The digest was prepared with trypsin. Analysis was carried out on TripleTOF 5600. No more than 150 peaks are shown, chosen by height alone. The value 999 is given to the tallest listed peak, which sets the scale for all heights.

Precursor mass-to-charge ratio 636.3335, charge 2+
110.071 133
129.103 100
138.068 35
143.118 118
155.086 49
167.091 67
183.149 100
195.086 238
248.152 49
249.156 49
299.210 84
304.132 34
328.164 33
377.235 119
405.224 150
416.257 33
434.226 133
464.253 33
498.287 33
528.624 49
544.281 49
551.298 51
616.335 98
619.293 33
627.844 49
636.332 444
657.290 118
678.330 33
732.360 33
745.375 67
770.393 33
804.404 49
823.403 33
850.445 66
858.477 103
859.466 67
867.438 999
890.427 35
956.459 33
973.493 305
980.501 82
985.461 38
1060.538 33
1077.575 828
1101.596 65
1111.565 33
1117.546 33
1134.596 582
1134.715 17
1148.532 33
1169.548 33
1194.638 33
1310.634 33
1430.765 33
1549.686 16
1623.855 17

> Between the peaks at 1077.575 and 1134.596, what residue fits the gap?
gap=57.021; residue=glycine (G); residue mass=57.021

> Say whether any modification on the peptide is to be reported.
The answer is no.

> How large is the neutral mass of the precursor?
1270.652 Da. Working: subtract the proton mass 1.00728 from the m/z, then multiply by 2.

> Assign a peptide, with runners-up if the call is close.
HGPIPLSTYMR
How sure: near certain, 99%

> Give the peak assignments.
110.071 -> imm. H | 167.091 -> a2 | 195.086 -> b2 | 405.224 -> b4 | 434.226 -> y7²⁺ | 636.332 -> parent²⁺ | 657.290 -> y5 | 770.393 -> y6 | 867.438 -> y7 | 1060.538 -> y9-NH3 | 1077.575 -> y9 | 1134.596 -> y10

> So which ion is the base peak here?
The peak at m/z 867.438 is the ion y7, which here means the last 7 residues (PLSTYMR), charge 1+.

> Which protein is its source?
Large ribosomal subunit protein eL21 (A0A8C1VQY5), residues 22 to 32 (other genes whose proteins hold it: 1).

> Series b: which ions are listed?
b2 and b4.

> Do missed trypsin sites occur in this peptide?
Missed cleavages: none.